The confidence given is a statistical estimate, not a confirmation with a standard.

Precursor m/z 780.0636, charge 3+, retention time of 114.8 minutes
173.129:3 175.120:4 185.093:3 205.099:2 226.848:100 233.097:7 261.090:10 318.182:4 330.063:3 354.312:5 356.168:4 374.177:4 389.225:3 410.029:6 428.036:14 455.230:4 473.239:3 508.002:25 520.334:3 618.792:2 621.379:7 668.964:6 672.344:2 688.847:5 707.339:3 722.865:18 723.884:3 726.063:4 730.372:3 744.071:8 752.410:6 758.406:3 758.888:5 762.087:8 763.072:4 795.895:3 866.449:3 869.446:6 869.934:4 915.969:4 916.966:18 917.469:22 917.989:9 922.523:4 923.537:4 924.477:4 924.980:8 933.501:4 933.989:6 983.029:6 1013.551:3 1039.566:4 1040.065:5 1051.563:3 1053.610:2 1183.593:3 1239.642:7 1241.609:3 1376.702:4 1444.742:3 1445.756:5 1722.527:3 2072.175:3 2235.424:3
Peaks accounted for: y1 (175.120), y4 (520.334), y5 (621.379), y6 (752.410), y8 (922.523), y9 (1051.563), y11 (1239.642), y12 (1376.702), y12++ (688.847), y14++ (795.895), y15++ (869.446), y17++ (983.029), y18++ (1039.566), b2 (261.090), b3 (374.177), b4 (473.239), y16-H2O++ (924.477), y16-NH3++ (924.980), b3-H2O (356.168), b4-H2O (455.230), b6-H2O (730.372), a2 (233.097), y18++ M+1 (1040.065)
Proposed peptide: EMIVQFLTHGMEGLMTFVVR (0.99)
Calculated monoisotopic mass: 2337.1684 Da; Mass error: +0.3 ppm; Cleavages seen: 13 of 19; Observed mass: 2337.169 Da

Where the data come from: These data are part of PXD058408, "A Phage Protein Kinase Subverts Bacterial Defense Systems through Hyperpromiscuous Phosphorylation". The sample originates from Escherichia coli. Protein digestion was performed with trypsin. The peptide ions were fragmented by HCD.